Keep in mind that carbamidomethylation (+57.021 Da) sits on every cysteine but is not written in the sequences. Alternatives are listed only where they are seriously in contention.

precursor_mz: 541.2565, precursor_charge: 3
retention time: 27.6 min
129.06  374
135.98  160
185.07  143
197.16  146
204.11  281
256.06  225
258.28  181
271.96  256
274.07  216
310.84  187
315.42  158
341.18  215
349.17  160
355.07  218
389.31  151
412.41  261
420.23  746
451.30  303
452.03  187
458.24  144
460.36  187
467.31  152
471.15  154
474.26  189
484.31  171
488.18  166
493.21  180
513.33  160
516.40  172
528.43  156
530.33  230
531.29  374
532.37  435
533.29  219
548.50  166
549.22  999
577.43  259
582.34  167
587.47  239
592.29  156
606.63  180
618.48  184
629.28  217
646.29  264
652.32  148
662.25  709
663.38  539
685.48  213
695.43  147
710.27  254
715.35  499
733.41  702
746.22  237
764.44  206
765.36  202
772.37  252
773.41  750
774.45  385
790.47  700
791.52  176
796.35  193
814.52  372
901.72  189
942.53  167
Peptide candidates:
#1 EKDTGDSVQIESEGK [firm, 99%]
Mods: none
Precursor mass error: -0.1 ppm
Share of listed intensity explained: 36%
Measured neutral mass: 1620.748 Da
Order not shown by the fragments: E1-K2, D3-T4, S12-E13, G14-K15
Ion assignments: y5 at 549.22 | y4 at 420.23 | y6 at 662.25 | b7 at 733.41 | y7 at 790.47 | y1-H2O at 129.06 | b5 at 531.29 | y2 at 204.11 | b6 at 646.29 | b6-NH3 at 629.28 | b4 at 474.26 | b2 at 258.28 | y7 M+1 at 791.52 | b5-H2O at 513.33 | b10-H2O++ at 528.43

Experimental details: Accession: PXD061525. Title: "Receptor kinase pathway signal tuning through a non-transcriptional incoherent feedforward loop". This one is from Arabidopsis thaliana. Sample conditions: treatment: CLE45 peptide; material: roots; dose: 20 nM; time: 3 h treatment; extract: anti-GFP immunoprecipitate, gel lane 15-250 kDa. Proteolysis: trypsin. Instrument = Orbitrap Fusion. The fragment scans are low resolution (about ±0.5 m/z).